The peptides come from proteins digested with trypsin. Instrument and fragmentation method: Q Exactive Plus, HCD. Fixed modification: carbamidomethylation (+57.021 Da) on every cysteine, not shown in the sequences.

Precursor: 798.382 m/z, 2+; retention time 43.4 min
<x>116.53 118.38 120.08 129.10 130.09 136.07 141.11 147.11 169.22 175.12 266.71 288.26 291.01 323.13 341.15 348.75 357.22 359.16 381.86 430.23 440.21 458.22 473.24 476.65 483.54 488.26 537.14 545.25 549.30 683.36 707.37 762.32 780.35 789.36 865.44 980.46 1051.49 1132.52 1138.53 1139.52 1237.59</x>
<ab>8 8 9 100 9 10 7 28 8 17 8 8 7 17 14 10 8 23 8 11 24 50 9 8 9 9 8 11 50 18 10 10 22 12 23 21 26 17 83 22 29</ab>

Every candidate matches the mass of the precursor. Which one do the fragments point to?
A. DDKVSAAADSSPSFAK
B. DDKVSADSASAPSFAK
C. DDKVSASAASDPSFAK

Answer: B

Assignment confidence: 99%
Interpreted peaks: {"120.08": "immonium F", "129.10": "y1-H2O", "130.09": "y1-NH3", "147.11": "y1", "341.15": "b3-H2O", "359.16": "b3", "430.23": "a4", "440.21": "b4-H2O", "458.22": "b4", "545.25": "b5", "549.30": "y5", "683.36": "y14++", "707.37": "y7", "789.36": "precursor-H2O++", "865.44": "y9", "980.46": "y10", "1051.49": "y11", "1138.53": "y12", "1237.59": "y13"}